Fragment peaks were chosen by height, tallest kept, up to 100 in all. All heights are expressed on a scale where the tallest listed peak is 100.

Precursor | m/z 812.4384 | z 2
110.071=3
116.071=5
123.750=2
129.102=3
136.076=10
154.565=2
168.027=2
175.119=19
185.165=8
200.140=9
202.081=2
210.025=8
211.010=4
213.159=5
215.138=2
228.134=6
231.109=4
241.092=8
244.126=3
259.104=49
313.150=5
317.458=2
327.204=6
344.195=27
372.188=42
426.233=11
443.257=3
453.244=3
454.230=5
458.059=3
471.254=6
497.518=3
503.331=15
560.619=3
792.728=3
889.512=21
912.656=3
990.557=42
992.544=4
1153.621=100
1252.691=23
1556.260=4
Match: GSNLVYTGTLDSLKR
Confidence: high, 99%
Modifications: none
Molecular formula: C70H118N20O24
Monoisotopic mass: 1622.8628 Da
Precursor mass error: -0.3 ppm
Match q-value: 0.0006
Order taken from the database: G1-N3, G8-D11, S12-K14
Peaks accounted for: 136.076 Imm-Y, 175.119 y_1, 185.165 internal-LV-CO, 200.140 internal-NL-CO, 202.081 internal-SN, 213.159 internal-LV, 215.138 internal-TL, 228.134 internal-NL, 231.109 a_3, 241.092 b_3-H2O, 259.104 b_3, 327.204 internal-NLV, 344.195 a_4, 372.188 b_4, 453.244 b_5-H2O, 454.230 b_5-NH3, 471.254 b_5, 503.331 y_4, 889.512 y_8, 990.557 y_9, 1153.621 y_10, 1252.691 y_11

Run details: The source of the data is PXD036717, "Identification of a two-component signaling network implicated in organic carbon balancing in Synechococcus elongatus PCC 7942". The sample analysed here came from Synechococcus elongatus PCC 7942 = FACHB-805. Conditions of this sample: strain: PCC 7942; material: cells; genotype: sucrose export strain (CscB-SPS); extract: streptavidin-enriched biotinylated proteins; comparison: RpaA-APEX2 bait versus parent strain without fusion. Protease used: trypsin. What were the spectra measured on? Q Exactive. Note that fragments of known charge are reported as if singly charged.